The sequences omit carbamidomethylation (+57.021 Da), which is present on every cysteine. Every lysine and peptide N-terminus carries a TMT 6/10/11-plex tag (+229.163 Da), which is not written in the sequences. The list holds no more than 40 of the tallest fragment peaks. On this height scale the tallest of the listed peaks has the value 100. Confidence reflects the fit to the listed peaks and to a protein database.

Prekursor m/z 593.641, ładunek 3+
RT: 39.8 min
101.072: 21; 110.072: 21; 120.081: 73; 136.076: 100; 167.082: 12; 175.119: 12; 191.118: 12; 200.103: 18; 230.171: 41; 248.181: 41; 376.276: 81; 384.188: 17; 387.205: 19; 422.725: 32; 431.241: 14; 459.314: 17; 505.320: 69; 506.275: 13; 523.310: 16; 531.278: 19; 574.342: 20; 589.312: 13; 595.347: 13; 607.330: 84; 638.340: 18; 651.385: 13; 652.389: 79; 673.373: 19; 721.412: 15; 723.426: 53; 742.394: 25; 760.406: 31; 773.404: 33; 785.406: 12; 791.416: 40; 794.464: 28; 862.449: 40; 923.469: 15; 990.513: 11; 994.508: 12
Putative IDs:
#1 NSLESYAFN(+0.98)M(+15.99)K 99%
Theoretical neutral mass: 1777.8962 Da; Matched intensity: 42%; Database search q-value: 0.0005
Annotation:
  120.081 immonium F
  136.076 immonium Y
  230.171 tag ion
  376.276 y1
  431.241 b2
  459.314 y2-CH4SO
  523.310 y2
  574.342 y3-CH4SO
  638.340 y3
  673.373 b4
  721.412 y4-CH4SO
  742.394 b5-H2O
  760.406 b5
  785.406 y4
  923.469 b6
  994.508 b7

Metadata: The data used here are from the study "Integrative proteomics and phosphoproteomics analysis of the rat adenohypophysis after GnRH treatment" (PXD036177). This one is from Rattus norvegicus. Sample conditions: material: adenohypophysis; multiplexed conditions: negative control and GnRH (gonadorelin) treated. Cleavage enzyme: trypsin. Mass spectrometer Q Exactive HF, fragmentation HCD.